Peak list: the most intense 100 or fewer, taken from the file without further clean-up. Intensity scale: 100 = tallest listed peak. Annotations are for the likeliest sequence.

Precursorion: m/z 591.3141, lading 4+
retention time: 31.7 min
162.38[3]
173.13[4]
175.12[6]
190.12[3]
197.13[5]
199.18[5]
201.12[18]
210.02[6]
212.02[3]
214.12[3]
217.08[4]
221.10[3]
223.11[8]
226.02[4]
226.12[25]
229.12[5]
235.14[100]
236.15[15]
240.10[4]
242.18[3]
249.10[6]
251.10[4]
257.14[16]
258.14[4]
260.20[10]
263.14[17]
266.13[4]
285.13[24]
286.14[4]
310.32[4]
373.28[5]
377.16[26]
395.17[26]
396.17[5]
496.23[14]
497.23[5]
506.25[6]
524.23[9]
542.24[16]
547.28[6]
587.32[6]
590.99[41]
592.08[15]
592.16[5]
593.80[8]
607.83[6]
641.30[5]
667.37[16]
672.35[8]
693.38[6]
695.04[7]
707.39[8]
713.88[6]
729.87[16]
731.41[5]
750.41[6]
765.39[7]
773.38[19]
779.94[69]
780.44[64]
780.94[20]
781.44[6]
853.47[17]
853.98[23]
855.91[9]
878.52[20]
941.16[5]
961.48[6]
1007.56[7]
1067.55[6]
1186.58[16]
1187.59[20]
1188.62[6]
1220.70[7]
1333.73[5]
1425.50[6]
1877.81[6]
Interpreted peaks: a2 235.14 | y13²⁺ 779.94 | y13²⁺+i 780.44 | int(EQH-H2O) 377.16 | int(EQH) 395.17 | y13²⁺+2i 780.94 | y7 878.52 | y14²⁺ 853.47 | b2 263.14 | int(EQHF) 542.24 | y11²⁺ 667.37 | a2+i 236.15 | y2 260.20 | y8 1007.56 | int(HRPD) 506.25 | y13²⁺+3i 781.44 | int(EQH)+i 396.17 | y3 373.28 | y12²⁺ 731.41 | y2-H2O 242.18
Possible identities:
* YVEQHFPQLNVEHRPDILK (99%)
Modified residues: none
Error: +1.8 ppm
Share of listed intensity explained: 48%
Bond coverage: 9 of 18
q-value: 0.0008
Neutral mass: 2361.227 Da
Order not shown by the fragments: Y1-V2, E3-H5, L9-V11, H13-D16, L18-K19

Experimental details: Taxonomy: Salmo salar. Cleaved with trypsin. Instrument and fragmentation method: Q Exactive, HCD.